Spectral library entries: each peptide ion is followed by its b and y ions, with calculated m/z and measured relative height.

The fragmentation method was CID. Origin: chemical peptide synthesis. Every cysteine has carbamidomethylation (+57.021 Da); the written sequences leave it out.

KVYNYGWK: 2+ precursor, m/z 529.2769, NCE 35
228.1707 5 b2
253.1421 1 b4(2+)
277.1421 1 y4(2+)
333.1921 5 y2
334.1635 1 y5(2+)
363.1845 2 b6(2+)
390.2136 10 y3
391.2340 5 b3
415.6952 1 y6(2+)
456.2242 3 b7(2+)
465.2294 2 y7(2+)
505.2769 4 b4
553.2769 11 y4
667.3198 15 y5
668.3402 10 b5
725.3617 7 b6
830.3832 100 y6
911.4410 22 b7
929.4516 80 y7

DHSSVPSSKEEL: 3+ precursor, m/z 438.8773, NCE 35
127.0502 1 b2(2+)
132.1019 6 y1
170.5662 1 b3(2+)
214.0822 2 b4(2+)
253.0931 4 b2
261.1445 1 y2
263.6164 3 b5(2+)
312.1428 4 b6(2+)
340.1252 2 b3
346.6767 6 y6(2+)
355.6588 3 b7(2+)
390.1871 9 y3
395.2031 99 y7(2+)
399.1748 2 b8(2+)
427.1572 100 b4
463.2223 2 b9(2+)
488.2533 6 y9(2+)
518.2820 8 y4
526.2256 38 b5
527.7437 23 b10(2+)
531.7693 2 y10(2+)
592.2650 52 b11(2+)
605.3141 4 y5
623.2784 1 b6
692.3461 3 y6
710.3104 1 b7
789.3989 2 y7
797.3424 1 b8
888.4673 1 y8
925.4374 1 b9
975.4993 1 y9
1054.4800 1 b10

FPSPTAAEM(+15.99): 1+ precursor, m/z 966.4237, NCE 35
295.0958 1 y2
332.1605 1 b3
366.1329 4 y3
429.2133 1 b4
437.1701 6 y4
530.2609 9 b5
538.2177 4 y5
601.2980 24 b6
635.2705 68 y6
672.3351 36 b7
722.3026 30 y7
801.3777 100 b8
819.3553 14 y8

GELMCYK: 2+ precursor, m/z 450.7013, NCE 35
147.1128 8 y1
187.0713 1 b2
300.1554 1 b3
301.1273 2 y4(2+)
310.1761 1 y2
422.1906 100 y6(2+)
431.1959 3 b4
470.2068 1 y3
591.2265 1 b5
601.2473 1 y4
714.3314 1 y5
754.2899 15 b6
843.3739 1 y6

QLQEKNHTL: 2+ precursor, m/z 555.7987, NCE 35
233.1496 18 y2
242.1499 12 b2
370.2085 40 y3
371.1981 3 y6(2+)
439.7276 22 b7(2+)
484.2514 37 y4
490.2514 100 b8(2+)
491.7694 51 y8(2+)
612.3464 25 y5
627.3461 6 b5
741.3890 13 y6
869.4476 28 y7
878.4479 12 b7

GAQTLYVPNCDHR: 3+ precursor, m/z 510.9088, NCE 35
156.5926 1 y2(2+)
175.1190 1 y1
214.1060 1 y3(2+)
257.1244 2 b3
294.1214 1 y4(2+)
312.1779 1 y2
351.1428 1 y5(2+)
358.1721 4 b4
399.6692 16 y6(2+)
427.2048 1 y3
449.2034 9 y7(2+)
471.2562 23 b5
530.7351 100 y8(2+)
587.2355 12 y4
587.2771 12 y9(2+)
634.3195 3 b6
637.8010 46 y10(2+)
678.8037 1 b12(2+)
701.8303 12 y11(2+)
733.3879 1 b7
737.3488 1 y12(2+)
798.3312 3 y6
830.4407 1 b8
897.3995 1 y7
1060.4629 1 y8
1219.5413 1 b11

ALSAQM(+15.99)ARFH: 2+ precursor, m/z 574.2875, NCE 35
185.1284 3 b2
272.1605 4 b3
303.1452 10 y2
339.1630 1 y5(2+)
343.1976 2 b4
403.1923 4 y6(2+)
423.2185 1 b8(2+)
438.7109 19 y7(2+)
459.2463 17 y3
471.2562 4 b5
482.2269 100 y8(2+)
496.7527 2 b9(2+)
530.2834 19 y4
538.7689 10 y9(2+)
618.2916 3 b6
677.3188 17 y5
689.3287 3 b7
805.3774 19 y6
845.4298 18 b8
876.4145 7 y7
963.4465 18 y8
992.4982 34 b9
1076.5305 1 y9

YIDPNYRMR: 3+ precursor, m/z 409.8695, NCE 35
175.1190 2 y1
277.1547 10 b2
306.1594 1 y2
313.1656 1 y4(2+)
370.1870 2 y5(2+)
392.1816 11 b3
418.7134 36 y6(2+)
461.7245 1 b7(2+)
462.2606 1 y3
476.2269 100 y7(2+)
489.2344 1 b4
527.2448 1 b8(2+)
532.7689 17 y8(2+)
603.2773 1 b5
625.3239 1 y4
739.3668 1 y5
766.3406 1 b6
836.4196 1 y6
951.4465 1 y7

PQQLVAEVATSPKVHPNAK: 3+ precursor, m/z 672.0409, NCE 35
215.1264 1 y4(2+)
218.1499 1 y2
226.1186 28 b2
332.1928 2 y3
333.1901 1 y6(2+)
354.1772 22 b3
397.2376 1 y7(2+)
429.2456 28 y4
445.7640 5 y8(2+)
467.2613 15 b4
489.2800 4 y9(2+)
539.8038 9 y10(2+)
566.3045 23 y5
566.3297 23 b5
575.3224 7 y11(2+)
624.8566 14 y12(2+)
637.3668 9 b6
665.3729 9 y6
689.3779 9 y13(2+)
724.8964 64 y14(2+)
724.9090 64 b14(2+)
766.4094 12 b7
774.4307 100 y15(2+)
793.4385 32 b15(2+)
793.4679 32 y7
830.9727 47 y16(2+)
841.9648 3 b16(2+)
865.4778 3 b8
890.5207 21 y8
934.5049 3 b18(2+)
936.5149 3 b9
977.5527 6 y9
1037.5626 2 b10
1078.6003 7 y10
1124.5946 2 b11
1149.6375 4 y11
1248.7059 2 y12
1377.7485 1 y13
1448.7856 2 y14
1448.8108 2 b14
1547.8540 1 y15

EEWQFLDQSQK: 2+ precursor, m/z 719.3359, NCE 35
259.0925 5 b2
275.1714 2 y2
303.1481 1 y5(2+)
359.6901 1 y6(2+)
362.2034 21 y3
433.2243 1 y7(2+)
445.1718 6 b3
490.2620 23 y4
497.2536 7 y8(2+)
573.2303 17 b4
590.2933 67 y9(2+)
605.2889 100 y5
654.8146 4 y10(2+)
833.3828 25 b6
865.4414 97 y7
948.4098 10 b7
993.5000 27 y8
1076.4684 11 b8
1163.5004 5 b9
1179.5793 12 y9
1291.5590 15 b10

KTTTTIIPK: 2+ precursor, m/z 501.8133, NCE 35
147.1128 2 y1
230.1499 5 b2
244.1656 81 y2
267.1501 1 b5(2+)
286.1943 1 y5(2+)
323.6921 1 b6(2+)
331.1976 1 b3
357.2496 10 y3
380.2342 1 b7(2+)
387.2420 1 y7(2+)
428.7606 3 b8(2+)
432.2453 1 b4
437.7658 3 y8(2+)
470.3337 16 y4
533.2930 1 b5
571.3813 5 y5
646.3770 10 b6
672.4291 9 y6
759.4611 95 b7
773.4767 51 y7
856.5139 16 b8
874.5244 100 y8